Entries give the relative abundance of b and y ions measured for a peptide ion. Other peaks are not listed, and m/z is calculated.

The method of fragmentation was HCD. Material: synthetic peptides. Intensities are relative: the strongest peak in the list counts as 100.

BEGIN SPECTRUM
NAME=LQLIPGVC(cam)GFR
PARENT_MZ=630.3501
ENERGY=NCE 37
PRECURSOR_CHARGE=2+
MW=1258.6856
# MZ	Int.	label
1018.550	20	y9
905.466	11	y8
792.382	100	y7
695.329	4	y6
638.308	1	y5
539.240	2	y4
468.318	1	b4
396.695	5	y7²⁺
379.209	2	y3
355.234	33	b3
322.187	1	y2
242.150	88	b2
175.119	6	y1
END SPECTRUM

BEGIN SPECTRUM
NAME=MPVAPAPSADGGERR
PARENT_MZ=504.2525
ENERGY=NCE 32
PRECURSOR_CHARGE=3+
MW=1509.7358
# MZ	Int.	label
1112.544	1	y11
1015.492	1	y10
944.454	2	y9
847.402	1	y8
690.355	38	y14²⁺
689.333	1	y6
641.829	36	y13²⁺
592.294	68	y12²⁺
574.306	14	y5
556.776	100	y11²⁺
508.249	9	y10²⁺
496.259	1	b5
472.731	26	y9²⁺
424.204	1	y8²⁺
399.206	7	b4
331.220	5	y2
328.169	16	b3
287.656	9	y5²⁺
229.101	6	b2
175.119	8	y1
166.114	3	y2²⁺
END SPECTRUM

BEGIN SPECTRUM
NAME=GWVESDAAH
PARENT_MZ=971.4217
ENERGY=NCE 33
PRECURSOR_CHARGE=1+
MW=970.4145
# MZ	Int.	label
816.352	14	b8
745.315	14	b7
728.321	17	y7
629.253	20	y6
559.251	12	b5
500.210	40	y5
472.219	19	b4
413.178	20	y4
343.176	24	b3
298.151	29	y3
244.108	57	b2
227.114	45	y2
156.077	100	y1
END SPECTRUM

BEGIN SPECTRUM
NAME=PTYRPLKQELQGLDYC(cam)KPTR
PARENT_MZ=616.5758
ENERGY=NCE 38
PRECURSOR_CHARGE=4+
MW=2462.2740
# MZ	Int.	label
1350.683	2	y11
1237.599	8	y10
1226.689	3	b10
1113.605	4	b9
1109.541	29	y9
1052.519	4	y8
984.562	2	b8
939.435	30	y7
856.504	23	b7
824.408	32	y6
820.444	14	b14²⁺
789.414	6	y19³⁺
762.930	2	b13²⁺
755.732	3	y18³⁺
728.409	12	b6
706.388	5	b12²⁺
677.878	3	b11²⁺
675.845	6	y11²⁺
661.345	41	y5
649.344	4	y16³⁺
619.303	5	y10²⁺
613.848	6	b10²⁺
557.306	11	b9²⁺
555.274	14	y9²⁺
526.763	3	y8²⁺
518.272	16	b4
501.314	41	y4
492.785	12	b8²⁺
470.221	10	y7²⁺
428.756	3	b7²⁺
413.205	8	y10³⁺
412.708	21	y6²⁺
373.219	100	y3
331.176	12	y5²⁺
308.166	2	b5²⁺
276.167	5	y2
259.640	2	b4²⁺
199.108	14	b2
187.113	5	y3²⁺
175.119	28	y1
END SPECTRUM

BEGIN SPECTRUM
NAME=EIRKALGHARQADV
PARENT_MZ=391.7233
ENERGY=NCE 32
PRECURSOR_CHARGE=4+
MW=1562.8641
# MZ	Int.	label
768.473	11	b7
711.451	6	b6
666.386	4	b12²⁺
659.347	14	y6
630.868	7	b11²⁺
598.367	8	b5
588.310	5	y5
566.839	14	b10²⁺
527.330	7	b4
488.788	4	b9²⁺
483.759	2	y9²⁺
482.936	100	b13³⁺
478.948	4	y13³⁺
453.269	42	b8²⁺
444.593	18	b12³⁺
441.253	4	y12³⁺
420.914	22	b11³⁺
398.707	6	y7²⁺
384.740	1	b7²⁺
378.228	18	b10³⁺
302.515	3	b8³⁺
299.687	4	b5²⁺
243.134	2	b2
233.113	13	y2
118.086	48	y1
END SPECTRUM

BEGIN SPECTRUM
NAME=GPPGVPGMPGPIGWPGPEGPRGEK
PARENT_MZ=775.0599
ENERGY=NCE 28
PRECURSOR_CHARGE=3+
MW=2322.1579
# MZ	Int.	label
1300.651	10	b14
1266.623	12	y12
1114.571	29	b13
1057.550	14	b12
1024.512	42	b22²⁺
1023.522	86	y10
958.478	100	y19²⁺
926.469	16	y9
847.413	18	b10
815.920	43	y16²⁺
693.339	24	b8
643.352	10	y6
633.815	8	y12²⁺
512.265	85	y10²⁺
435.227	14	y8²⁺
408.224	72	b5
309.156	20	b4
155.081	23	b2
147.113	19	y1
END SPECTRUM